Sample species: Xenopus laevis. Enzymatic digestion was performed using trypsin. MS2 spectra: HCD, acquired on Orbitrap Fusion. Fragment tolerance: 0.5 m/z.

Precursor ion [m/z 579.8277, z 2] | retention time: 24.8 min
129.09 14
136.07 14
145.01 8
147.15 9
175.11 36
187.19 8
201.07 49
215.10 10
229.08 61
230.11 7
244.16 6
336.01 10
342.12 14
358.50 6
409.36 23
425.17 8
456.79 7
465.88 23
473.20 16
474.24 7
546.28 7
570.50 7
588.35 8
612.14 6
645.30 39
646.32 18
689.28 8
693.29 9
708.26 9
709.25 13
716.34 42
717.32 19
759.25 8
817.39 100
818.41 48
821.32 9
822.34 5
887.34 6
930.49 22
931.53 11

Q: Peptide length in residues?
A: The peptide is 11 residues long.

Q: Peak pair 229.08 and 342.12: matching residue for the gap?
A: The gap is 113.04, which matches leucine or isoleucine (L/I), residue mass 113.08.

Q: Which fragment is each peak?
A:
m/z 817.39: y8
m/z 229.08: b2
m/z 201.07: a2
m/z 818.41: y8 M+1
m/z 716.34: y7
m/z 645.30: y6
m/z 409.36: y8²⁺
m/z 465.88: y9²⁺
m/z 930.49: y9
m/z 717.32: y7 M+1
m/z 646.32: y6 M+1
m/z 473.20: y4
m/z 342.12: b3
m/z 129.09: y1-H2O
m/z 931.53: y9 M+1
m/z 147.15: y1
m/z 588.35: y5
m/z 425.17: b4-H2O
m/z 456.79: y9-H2O²⁺

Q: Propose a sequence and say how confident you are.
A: DLITAGDAVRK
How sure: 99%

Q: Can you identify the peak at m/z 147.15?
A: The peak at m/z 147.15 is the ion y1, which here means the last residue (K), charge 1+.

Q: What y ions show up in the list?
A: y1, y4, y5, y6, y7, y8 and y9.

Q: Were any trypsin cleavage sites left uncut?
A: Number missed: 1, directly after R10.